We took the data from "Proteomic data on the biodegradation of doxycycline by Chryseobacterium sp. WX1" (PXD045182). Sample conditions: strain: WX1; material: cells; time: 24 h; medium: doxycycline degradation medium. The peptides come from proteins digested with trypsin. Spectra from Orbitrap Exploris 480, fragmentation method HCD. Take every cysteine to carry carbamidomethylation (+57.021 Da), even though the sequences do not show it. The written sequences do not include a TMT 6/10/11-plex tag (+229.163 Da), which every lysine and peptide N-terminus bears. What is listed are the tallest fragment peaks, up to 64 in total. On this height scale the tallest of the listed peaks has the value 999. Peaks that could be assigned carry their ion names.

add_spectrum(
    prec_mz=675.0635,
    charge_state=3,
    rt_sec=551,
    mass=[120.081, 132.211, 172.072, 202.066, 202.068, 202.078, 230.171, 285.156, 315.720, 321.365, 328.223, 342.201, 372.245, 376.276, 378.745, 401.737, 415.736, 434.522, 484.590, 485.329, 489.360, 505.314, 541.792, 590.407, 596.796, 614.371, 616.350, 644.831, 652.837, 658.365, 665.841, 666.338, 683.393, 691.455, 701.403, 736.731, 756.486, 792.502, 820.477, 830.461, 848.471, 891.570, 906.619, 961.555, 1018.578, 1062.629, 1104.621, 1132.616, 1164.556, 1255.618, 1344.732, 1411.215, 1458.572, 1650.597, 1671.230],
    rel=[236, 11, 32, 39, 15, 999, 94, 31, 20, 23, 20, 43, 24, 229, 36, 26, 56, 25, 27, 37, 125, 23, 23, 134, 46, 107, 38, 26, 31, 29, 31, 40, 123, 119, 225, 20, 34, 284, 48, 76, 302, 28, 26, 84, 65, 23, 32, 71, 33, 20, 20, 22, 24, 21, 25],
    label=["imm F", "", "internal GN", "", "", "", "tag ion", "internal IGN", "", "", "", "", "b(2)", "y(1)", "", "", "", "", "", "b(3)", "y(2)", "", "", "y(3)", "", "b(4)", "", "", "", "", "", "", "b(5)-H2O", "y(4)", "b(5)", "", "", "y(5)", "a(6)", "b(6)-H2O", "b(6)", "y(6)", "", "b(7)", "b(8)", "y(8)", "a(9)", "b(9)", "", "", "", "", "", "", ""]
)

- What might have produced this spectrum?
  AALESFIGNVTTTLK
Match confidence: 99%

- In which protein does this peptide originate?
  HU family DNA-binding protein (EG352_10755, A0A1Z3W477, Chryseobacterium indologenes), residues 23 to 37.